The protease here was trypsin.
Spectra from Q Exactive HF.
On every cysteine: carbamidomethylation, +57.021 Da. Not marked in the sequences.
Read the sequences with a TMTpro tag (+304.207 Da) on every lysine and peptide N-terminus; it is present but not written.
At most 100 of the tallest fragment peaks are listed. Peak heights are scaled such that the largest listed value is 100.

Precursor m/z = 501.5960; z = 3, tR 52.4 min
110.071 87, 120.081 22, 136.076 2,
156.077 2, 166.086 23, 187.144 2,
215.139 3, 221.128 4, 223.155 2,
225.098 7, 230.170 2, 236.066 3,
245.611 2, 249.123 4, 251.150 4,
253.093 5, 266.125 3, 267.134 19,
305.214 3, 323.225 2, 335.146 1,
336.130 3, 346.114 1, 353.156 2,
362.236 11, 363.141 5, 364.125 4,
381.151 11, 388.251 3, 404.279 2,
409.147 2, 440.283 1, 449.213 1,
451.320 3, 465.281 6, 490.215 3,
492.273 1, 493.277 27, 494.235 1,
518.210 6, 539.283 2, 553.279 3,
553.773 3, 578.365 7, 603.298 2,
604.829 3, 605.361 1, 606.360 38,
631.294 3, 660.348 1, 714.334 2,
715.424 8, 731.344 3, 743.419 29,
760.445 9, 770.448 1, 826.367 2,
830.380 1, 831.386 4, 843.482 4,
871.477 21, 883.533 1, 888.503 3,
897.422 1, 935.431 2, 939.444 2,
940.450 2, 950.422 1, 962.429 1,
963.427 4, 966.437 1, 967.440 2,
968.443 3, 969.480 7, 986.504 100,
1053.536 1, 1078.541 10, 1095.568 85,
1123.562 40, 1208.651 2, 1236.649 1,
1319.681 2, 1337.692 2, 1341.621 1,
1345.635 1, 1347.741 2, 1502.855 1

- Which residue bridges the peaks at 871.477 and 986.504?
  Gap of 115.027 observed, consistent with residue mass 115.027 for aspartate (D).

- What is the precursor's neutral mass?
  1501.766 Da; that is (m/z − 1.00728) times 3.

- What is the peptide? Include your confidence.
  GMLHQDHITF
Confidence: confident

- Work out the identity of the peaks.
  166.086	y(1)
267.134	y(2)
897.422	y(7)
449.213	y(7) 2+
362.236	b(1)
493.277	b(2)
606.360	b(3)
743.419	b(4)
871.477	b(5)
986.504	b(6)
1123.562	b(7)
1236.649	b(8)
1337.692	b(9)
249.123	y(2)-H2O
969.480	b(6)-NH3
553.279	b(7)-H2O 2+
553.773	b(7)-NH3 2+
1319.681	b(9)-H2O
660.348	b(9)-H2O 2+
465.281	a(2)
578.365	a(3)
715.424	a(4)
843.482	a(5)
1095.568	a(7)
1208.651	a(8)
187.144	int IT-CO
215.139	int IT
223.155	int LH-CO
225.098	int DH-CO
251.150	int LH
253.093	int DH
266.125	int HQ
381.151	int HQD
494.235	int LHQD
518.210	int HQDH
110.071	H immonium
120.081	F immonium
305.214	whole tag